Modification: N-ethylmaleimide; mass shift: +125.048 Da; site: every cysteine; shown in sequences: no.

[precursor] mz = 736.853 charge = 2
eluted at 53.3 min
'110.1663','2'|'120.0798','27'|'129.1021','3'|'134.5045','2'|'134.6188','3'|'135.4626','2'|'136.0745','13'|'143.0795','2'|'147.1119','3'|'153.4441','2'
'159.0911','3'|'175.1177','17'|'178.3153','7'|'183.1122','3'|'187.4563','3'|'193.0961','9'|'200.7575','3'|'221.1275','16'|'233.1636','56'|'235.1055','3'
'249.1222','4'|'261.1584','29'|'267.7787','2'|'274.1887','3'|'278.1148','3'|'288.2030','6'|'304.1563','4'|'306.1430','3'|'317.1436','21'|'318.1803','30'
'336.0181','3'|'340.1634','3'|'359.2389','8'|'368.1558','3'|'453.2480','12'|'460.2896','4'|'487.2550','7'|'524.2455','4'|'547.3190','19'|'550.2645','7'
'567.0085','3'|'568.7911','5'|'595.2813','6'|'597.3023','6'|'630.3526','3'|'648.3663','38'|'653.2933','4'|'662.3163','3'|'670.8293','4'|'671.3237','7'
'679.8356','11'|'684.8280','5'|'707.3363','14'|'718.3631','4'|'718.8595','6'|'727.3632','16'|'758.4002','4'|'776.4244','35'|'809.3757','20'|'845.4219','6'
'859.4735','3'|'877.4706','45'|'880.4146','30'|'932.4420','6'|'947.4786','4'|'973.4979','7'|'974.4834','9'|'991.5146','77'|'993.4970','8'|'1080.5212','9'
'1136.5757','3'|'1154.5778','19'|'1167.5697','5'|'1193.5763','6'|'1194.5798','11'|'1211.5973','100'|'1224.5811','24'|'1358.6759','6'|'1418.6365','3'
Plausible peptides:
- TFGSSIAGVEYADR (0.99)
Modified residues: none | Molecular formula: C64H97N17O23 | Theoretical neutral mass: 1471.6943 Da | Bond coverage: 9 of 13 | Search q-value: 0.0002 | Observed mass: 1471.691 Da | Peptide ends: one end was not made by the enzyme | Stretches of unproven order: T1-F2, G8-V9, Y11-D13
Fragment ions: 880.4146 = y8, 120.0798 = immonium F, 1224.5811 = y12, 809.3757 = y7, 175.1177 = y1, 221.1275 = a2, 136.0745 = immonium Y, 1080.5212 = y10, 993.4970 = y9, 1167.5697 = y11, 249.1222 = b2, 653.2933 = y5, 524.2455 = y4, 306.1430 = b3

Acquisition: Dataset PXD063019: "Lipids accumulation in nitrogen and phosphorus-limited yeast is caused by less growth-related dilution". Species in the dataset: Yarrowia lipolytica and Rhodotorula toruloides. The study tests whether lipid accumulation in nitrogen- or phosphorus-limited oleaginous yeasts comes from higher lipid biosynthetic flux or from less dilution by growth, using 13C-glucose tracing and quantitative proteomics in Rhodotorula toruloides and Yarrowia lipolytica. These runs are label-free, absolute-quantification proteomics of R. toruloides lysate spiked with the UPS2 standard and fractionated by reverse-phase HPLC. Sample details: strain: IFO0880; material: cells; method: label-free data-dependent acquisition, Orbitrap Fusion Lumos. Digestion: trypsin. The fragmentation method was HCD.